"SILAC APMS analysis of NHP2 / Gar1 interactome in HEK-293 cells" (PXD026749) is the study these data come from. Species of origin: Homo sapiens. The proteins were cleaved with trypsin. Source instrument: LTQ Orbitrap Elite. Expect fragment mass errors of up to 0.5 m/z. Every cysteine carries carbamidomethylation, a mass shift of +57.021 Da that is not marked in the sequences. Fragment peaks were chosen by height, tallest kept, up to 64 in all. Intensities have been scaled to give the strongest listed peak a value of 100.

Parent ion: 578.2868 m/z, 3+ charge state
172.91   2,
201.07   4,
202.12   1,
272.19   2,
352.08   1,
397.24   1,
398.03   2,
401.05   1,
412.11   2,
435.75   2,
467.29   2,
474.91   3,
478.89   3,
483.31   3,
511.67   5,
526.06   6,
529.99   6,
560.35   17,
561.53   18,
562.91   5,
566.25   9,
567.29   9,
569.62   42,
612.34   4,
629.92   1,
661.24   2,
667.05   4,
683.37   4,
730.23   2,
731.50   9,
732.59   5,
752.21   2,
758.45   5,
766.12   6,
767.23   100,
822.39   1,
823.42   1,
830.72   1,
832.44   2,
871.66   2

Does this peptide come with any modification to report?
Affirmative: a heavy SILAC label on R5 and a heavy SILAC label on K16.

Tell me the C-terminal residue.
K, that is, lysine.

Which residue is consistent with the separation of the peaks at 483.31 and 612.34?
The step is 129.03; glutamate (E) has residue mass 129.04 and matches it.

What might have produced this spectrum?
AEAER(+10)PEEQAEASGLK(+8)
Posterior probability: 0.99

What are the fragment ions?
412.11 y4 | 483.31 y5 | 612.34 y6 | 683.37 y7 | 667.05 y12 2+ | 731.50 y13 2+ | 767.23 y14 2+ | 201.07 b2 | 561.53 b10 2+ | 661.24 b12 2+

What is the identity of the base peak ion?
The ion at m/z 767.23 is y14 2+, corresponding to the last 14 residues (AERPEEQAEASGLK), charge 2+.

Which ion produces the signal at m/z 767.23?
The ion y14 2+ accounts for m/z 767.23: the last 14 residues (AERPEEQAEASGLK), charge 2+.

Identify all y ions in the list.
y4, y5, y6, y7, y12, y13 and y14.